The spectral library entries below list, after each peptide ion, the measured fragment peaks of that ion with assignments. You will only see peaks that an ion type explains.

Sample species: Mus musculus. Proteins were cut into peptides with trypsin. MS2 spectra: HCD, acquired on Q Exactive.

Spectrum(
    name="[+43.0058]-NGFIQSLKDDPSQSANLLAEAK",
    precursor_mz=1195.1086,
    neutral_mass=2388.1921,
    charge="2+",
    peaks=[(198.088, 3, "internal QS-H2O"), (215.077, 22, "b2"), (216.098, 4, "internal QS"), (218.150, 18, "y2"), (228.135, 3, "internal NL"), (242.150, 4, "internal IQ"), (299.172, 3, "internal ANL"), (318.180, 4, "internal GFI"), (329.183, 24, "y3-H2O"), (334.151, 15, "a3"), (345.118, 23, "b3-NH3"), (347.193, 7, "y3"), (362.145, 53, "b3"), (418.230, 34, "y4"), (457.218, 4, "b4-H2O"), (458.200, 11, "b4-NH3"), (475.229, 34, "b4"), (531.315, 17, "y5"), (603.287, 5, "b5"), (644.399, 6, "y6"), (672.307, 7, "b6-H2O"), (690.323, 4, "b6"), (758.441, 13, "y7"), (785.390, 4, "b7-H2O"), (793.906, 5, "y15²⁺"), (893.961, 6, "y17²⁺"), (916.506, 13, "y9"), (1014.536, 6, "y19²⁺"), (1044.578, 5, "y10"), (1046.522, 12, "b9"), (1116.587, 12, "y21²⁺"), (1144.540, 12, "b10-NH3"), (1161.549, 35, "b10"), (1186.583, 17, "p-NH3²⁺"), (1228.650, 100, "y12"), (1343.687, 22, "y13"), (1458.707, 42, "y14"), (1586.797, 12, "y15"), (1587.796, 15, "y15+i"), (1786.918, 6, "y17")]
)
Conf.: high